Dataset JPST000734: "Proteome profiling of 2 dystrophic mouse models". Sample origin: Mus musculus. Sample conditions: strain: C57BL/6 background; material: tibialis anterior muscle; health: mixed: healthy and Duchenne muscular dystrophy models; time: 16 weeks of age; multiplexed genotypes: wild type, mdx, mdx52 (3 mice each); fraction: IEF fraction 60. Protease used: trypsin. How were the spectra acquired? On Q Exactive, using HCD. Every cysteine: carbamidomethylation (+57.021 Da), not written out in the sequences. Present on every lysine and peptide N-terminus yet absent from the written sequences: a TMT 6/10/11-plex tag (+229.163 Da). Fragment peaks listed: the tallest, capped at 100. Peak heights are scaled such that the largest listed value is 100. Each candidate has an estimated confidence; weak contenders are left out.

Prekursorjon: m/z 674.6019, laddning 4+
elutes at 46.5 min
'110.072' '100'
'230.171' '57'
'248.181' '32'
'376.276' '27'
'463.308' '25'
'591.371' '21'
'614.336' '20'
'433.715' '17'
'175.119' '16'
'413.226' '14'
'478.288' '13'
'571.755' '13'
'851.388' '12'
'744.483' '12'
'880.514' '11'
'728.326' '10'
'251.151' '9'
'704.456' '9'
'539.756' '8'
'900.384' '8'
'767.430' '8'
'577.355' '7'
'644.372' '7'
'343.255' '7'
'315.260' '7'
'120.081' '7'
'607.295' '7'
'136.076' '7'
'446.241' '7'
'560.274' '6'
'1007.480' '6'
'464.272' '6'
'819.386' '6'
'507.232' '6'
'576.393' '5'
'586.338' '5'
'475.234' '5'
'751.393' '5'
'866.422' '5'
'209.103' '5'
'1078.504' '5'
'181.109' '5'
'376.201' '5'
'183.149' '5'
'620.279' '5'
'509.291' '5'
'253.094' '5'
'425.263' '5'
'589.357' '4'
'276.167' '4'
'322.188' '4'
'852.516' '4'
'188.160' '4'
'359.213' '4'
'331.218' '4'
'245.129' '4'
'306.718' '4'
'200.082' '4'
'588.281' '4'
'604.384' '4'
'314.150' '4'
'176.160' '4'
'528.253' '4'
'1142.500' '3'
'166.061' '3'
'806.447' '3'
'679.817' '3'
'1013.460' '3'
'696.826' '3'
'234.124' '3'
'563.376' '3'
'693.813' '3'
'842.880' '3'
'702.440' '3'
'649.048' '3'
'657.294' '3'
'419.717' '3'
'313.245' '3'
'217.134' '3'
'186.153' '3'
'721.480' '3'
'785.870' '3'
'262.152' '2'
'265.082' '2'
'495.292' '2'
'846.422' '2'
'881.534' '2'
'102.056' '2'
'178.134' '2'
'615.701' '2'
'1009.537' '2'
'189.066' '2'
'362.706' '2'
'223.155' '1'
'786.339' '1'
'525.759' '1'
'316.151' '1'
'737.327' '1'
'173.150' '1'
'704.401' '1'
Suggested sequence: ESPAHDM[Oxidation]EPFSIDLHAPLSK (prob. 99%)
Modifications: oxidation on M7
Molecular formula: C114[13C]8H189N27[15N]2O37S
Calculated mass: 2694.3729 Da
Bonds covered: 16 of 19
Taxon: Mus musculus
Explained peaks: 102.056 [imm E]; 110.072 [imm H]; 120.081 [imm F]; 181.109 [int. AH-CO]; 209.103 [int. AH]; 217.134 [int. PF-CO]; 223.155 [y2-H2O(2+)]; 230.171 [whole tag]; 245.129 [int. PF]; 251.151 [int. LH]; 253.094 [int. HD]; 316.151 [int. SID]; 322.188 [int. LHA]; 331.218 [a1]; 359.213 [b1]; 376.201 [b5(2+)]; 376.276 [y1]; 433.715 [b6(2+)]; 446.241 [b2]; 463.308 [y2]; 507.232 [b7(2+)]; 560.274 [int. PFSID]; 571.755 [b8(2+)]; 576.393 [y3]; 586.338 [a4]; 614.336 [b4]; 620.279 [b9(2+)]; 693.813 [b10(2+)]; 728.326 [b11-H2O(2+)]; 737.327 [b11(2+)]; 744.483 [y5]; 751.393 [b5]; 851.388 [b13(2+)]; 866.422 [b6]; 881.534 [y6]; 1013.460 [b7]; 1078.504 [b8-CH4SO]; 1142.500 [b8]